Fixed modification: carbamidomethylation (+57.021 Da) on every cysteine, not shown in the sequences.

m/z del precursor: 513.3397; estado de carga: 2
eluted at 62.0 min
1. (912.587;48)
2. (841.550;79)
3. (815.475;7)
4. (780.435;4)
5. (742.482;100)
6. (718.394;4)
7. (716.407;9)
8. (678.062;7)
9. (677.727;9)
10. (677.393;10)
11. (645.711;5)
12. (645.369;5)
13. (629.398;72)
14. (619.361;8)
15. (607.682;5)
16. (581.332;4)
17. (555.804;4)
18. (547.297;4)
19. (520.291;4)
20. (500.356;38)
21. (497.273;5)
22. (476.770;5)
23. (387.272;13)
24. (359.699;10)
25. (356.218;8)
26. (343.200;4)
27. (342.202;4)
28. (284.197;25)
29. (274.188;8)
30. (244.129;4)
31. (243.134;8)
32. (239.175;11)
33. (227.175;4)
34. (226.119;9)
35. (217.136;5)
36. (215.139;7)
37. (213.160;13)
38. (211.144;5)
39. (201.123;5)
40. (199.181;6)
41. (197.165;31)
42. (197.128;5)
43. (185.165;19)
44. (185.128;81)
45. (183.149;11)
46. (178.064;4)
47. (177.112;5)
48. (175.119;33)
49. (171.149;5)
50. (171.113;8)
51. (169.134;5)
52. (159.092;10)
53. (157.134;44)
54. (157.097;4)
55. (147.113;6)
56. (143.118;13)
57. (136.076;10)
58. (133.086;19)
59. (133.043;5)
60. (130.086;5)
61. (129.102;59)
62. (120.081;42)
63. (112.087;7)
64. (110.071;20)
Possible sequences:
1) IAVLELIVR	0.99
Mods: none
Monoisotopic mass: 1024.6645 Da
Error: +0.4 ppm
Matched intensity: 61%
Bonds covered: 8 of 8
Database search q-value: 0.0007
Protein: Protein clueless (clu, A1ZAB5)
Residues: 912-920
Organism: Drosophila melanogaster
Residues whose order the peaks leave open: none
Explained peaks:
1. (912.587;48) "y8"
2. (841.550;79) "y7"
3. (815.475;7) "n/a"
4. (780.435;4) "n/a"
5. (742.482;100) "y6"
6. (718.394;4) "n/a"
7. (716.407;9) "n/a"
8. (678.062;7) "n/a"
9. (677.727;9) "n/a"
10. (677.393;10) "n/a"
11. (645.711;5) "n/a"
12. (645.369;5) "n/a"
13. (629.398;72) "y5"
14. (619.361;8) "n/a"
15. (607.682;5) "n/a"
16. (581.332;4) "n/a"
17. (555.804;4) "n/a"
18. (547.297;4) "n/a"
19. (520.291;4) "n/a"
20. (500.356;38) "y4"
21. (497.273;5) "n/a"
22. (476.770;5) "n/a"
23. (387.272;13) "y3"
24. (359.699;10) "n/a"
25. (356.218;8) "int LEL"
26. (343.200;4) "n/a"
27. (342.202;4) "int VLE"
28. (284.197;25) "b3"
29. (274.188;8) "y2"
30. (244.129;4) "n/a"
31. (243.134;8) "int LE"
32. (239.175;11) "n/a"
33. (227.175;4) "int LI"
34. (226.119;9) "n/a"
35. (217.136;5) "n/a"
36. (215.139;7) "int LE-28"
37. (213.160;13) "int VL"
38. (211.144;5) "n/a"
39. (201.123;5) "n/a"
40. (199.181;6) "int LI-28"
41. (197.165;31) "n/a"
42. (197.128;5) "n/a"
43. (185.165;19) "int VL-28"
44. (185.128;81) "b2"
45. (183.149;11) "n/a"
46. (178.064;4) "n/a"
47. (177.112;5) "n/a"
48. (175.119;33) "y1"
49. (171.149;5) "n/a"
50. (171.113;8) "int AV"
51. (169.134;5) "n/a"
52. (159.092;10) "n/a"
53. (157.134;44) "a2"
54. (157.097;4) "n/a"
55. (147.113;6) "n/a"
56. (143.118;13) "int AV-28"
57. (136.076;10) "n/a"
58. (133.086;19) "n/a"
59. (133.043;5) "n/a"
60. (130.086;5) "n/a"
61. (129.102;59) "n/a"
62. (120.081;42) "n/a"
63. (112.087;7) "R-17 immonium"
64. (110.071;20) "n/a"

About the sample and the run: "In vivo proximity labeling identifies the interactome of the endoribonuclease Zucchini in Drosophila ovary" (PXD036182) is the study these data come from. Sample origin: Drosophila melanogaster. Experimental condition: material: ovary; genotype: transgenic Zucchini-TurboID; treatment: bait: Zucchini-TurboID; extract: streptavidin-enriched biotinylated peptides. Cleaved with trypsin. The instrument in this experiment was Orbitrap Eclipse; ions were fragmented by HCD.